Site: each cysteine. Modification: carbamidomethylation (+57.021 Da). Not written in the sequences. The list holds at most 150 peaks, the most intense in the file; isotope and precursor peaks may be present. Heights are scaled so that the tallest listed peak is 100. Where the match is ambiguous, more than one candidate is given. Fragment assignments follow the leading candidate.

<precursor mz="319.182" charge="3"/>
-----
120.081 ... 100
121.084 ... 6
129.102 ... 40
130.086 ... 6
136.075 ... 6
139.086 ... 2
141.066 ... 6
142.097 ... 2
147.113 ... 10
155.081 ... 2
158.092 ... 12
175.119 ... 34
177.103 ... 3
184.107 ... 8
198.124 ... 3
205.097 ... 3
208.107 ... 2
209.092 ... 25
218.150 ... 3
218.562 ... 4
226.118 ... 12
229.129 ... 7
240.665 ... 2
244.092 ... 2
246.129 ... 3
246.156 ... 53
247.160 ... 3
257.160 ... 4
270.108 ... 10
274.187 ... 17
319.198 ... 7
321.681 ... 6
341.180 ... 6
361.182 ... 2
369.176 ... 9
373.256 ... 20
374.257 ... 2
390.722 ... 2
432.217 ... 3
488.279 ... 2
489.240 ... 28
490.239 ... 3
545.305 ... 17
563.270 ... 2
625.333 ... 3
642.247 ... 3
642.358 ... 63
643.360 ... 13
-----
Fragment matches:
y6 642.358
y1 175.119
y3 373.256
y5 545.305
y2 274.187
y6 13C 643.360
a2 158.092
b5-NH3++ 226.118
internal PGD 270.108
internal PGDV 369.176
y6++ 321.681
y2-NH3 257.160
y6-NH3 625.333
y4 488.279
y3 13C 374.257
ID: ANKPGDVVR 0.99
Mods: none | Calculated monoisotopic mass: 954.5247 Da | Share of listed intensity explained: 39% | Bonds covered: 6 of 8 | Precursor neutral mass: 954.524 Da

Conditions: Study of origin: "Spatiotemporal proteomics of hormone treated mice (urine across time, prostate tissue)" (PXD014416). organism=Mus musculus. The sample: material: prostate; treatment: untreated; time: 8 weeks. The digesting enzyme was trypsin. Which instrument and fragmentation? Q Exactive and HCD.